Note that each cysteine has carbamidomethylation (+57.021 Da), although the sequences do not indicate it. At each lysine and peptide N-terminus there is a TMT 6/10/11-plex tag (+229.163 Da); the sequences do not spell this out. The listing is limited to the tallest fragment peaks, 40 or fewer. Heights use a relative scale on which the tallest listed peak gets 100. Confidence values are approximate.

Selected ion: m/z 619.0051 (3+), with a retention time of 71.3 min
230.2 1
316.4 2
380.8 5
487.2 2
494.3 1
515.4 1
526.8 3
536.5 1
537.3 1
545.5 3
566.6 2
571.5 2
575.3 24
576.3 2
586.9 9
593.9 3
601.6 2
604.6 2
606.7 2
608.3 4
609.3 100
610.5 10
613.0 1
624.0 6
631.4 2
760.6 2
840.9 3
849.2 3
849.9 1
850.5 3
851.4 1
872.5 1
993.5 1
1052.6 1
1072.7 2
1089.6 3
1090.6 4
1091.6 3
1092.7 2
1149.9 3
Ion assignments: y_3(2+) = 316.4 | y_4(2+) = 380.8 | y_6(2+) = 526.8 | y_7-H2O(2+) = 566.6 | y_7(2+) = 575.3 | b_3 = 609.3 | b_3 isotope = 610.5 | y_8(2+) = 624.0 | b_10(2+) = 840.9 | y_7 = 1149.9
Likeliest peptide: TYDPPYEEVKR
Estimated confidence: 0.99
Mods: only the fixed ones
Formula: C79[13C]8H133N17[15N]2O25
Calculated mass: 1853.9929 Da
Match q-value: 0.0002
Protein: Serine/threonine-protein phosphatase (PAPYR_7373, A0ABQ8UFR1)
Taxon: Paratrimastix pyriformis
Measured neutral mass: 1853.993 Da

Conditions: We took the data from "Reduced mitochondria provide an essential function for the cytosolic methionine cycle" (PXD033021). Sample organism: Paratrimastix pyriformis. The sample: material: cells; tmt channels: differential centrifugation subcellular fractions (LOPIT). Proteins were cut into peptides with trypsin. Mass spectrometer Orbitrap Fusion, fragmentation CID. The fragment scans are low resolution (about ±0.5 m/z).